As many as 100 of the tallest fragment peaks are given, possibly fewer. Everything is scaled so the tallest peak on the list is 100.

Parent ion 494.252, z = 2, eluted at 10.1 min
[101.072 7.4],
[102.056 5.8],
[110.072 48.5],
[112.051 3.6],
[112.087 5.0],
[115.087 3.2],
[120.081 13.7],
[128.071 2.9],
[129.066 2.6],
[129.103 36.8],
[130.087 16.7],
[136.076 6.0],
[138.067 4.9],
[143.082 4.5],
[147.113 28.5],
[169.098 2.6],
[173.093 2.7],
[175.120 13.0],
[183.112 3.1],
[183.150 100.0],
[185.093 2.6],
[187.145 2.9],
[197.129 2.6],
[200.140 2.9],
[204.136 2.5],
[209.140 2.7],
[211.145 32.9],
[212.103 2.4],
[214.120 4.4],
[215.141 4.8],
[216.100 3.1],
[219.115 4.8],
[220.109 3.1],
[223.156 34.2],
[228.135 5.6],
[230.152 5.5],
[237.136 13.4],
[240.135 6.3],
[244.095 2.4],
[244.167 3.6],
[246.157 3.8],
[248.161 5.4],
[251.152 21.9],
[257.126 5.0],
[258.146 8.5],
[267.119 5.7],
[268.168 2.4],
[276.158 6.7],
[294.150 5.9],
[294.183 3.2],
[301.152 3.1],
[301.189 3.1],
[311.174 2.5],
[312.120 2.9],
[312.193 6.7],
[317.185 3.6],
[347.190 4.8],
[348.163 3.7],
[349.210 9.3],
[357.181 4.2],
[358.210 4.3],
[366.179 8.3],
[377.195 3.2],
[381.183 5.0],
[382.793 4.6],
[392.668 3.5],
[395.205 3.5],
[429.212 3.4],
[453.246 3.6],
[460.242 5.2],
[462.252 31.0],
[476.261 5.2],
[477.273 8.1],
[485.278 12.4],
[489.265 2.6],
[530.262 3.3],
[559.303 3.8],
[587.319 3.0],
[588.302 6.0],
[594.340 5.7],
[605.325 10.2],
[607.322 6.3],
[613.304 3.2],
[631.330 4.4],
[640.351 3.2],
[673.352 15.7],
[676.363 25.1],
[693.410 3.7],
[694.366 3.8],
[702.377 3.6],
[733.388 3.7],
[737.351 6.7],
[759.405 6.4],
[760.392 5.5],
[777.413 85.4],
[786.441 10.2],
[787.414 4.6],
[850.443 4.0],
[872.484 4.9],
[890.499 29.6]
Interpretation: HINELSM[Oxidation]K (almost certain, 99%)
PTMs: oxidation on M7
Formula: C41H70N12O14S
Matched intensity: 32%
Bonds covered: 5 of 7
Source protein: TBC1 domain family member 15 (TBC1D15, Q8TC07)
Location: 590-597
Taxon: Homo sapiens
Measured neutral mass: 986.489 Da
Ions assigned: 147.113 [y(1)]; 294.150 [y(2)]; 381.183 [y(3)]; 737.351 [y(6)]; 850.443 [y(7)]; 251.152 [b(2)]; 607.322 [b(5)]; 129.103 [y(1)-H2O]; 130.087 [y(1)-NH3]; 230.152 [y(2)-CH4SO]; 317.185 [y(3)-CH4SO]; 476.261 [y(4)-H2O]; 673.352 [y(6)-CH4SO]; 786.441 [y(7)-CH4SO]; 223.156 [a(2)]; 462.252 [precursor-CH4SO 2+]; 348.163 [int(LSM[Oxidation])]; 357.181 [int(INE)]; 102.056 [Imm-E]; 110.072 [Imm-H]

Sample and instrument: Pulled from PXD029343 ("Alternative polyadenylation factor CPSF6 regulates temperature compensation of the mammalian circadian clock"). Species of origin: Homo sapiens. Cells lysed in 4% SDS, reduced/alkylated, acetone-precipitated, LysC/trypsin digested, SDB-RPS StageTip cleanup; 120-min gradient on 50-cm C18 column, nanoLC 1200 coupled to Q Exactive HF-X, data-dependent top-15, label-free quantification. Protein digestion was performed with trypsin. Spectra were acquired by HCD fragmentation.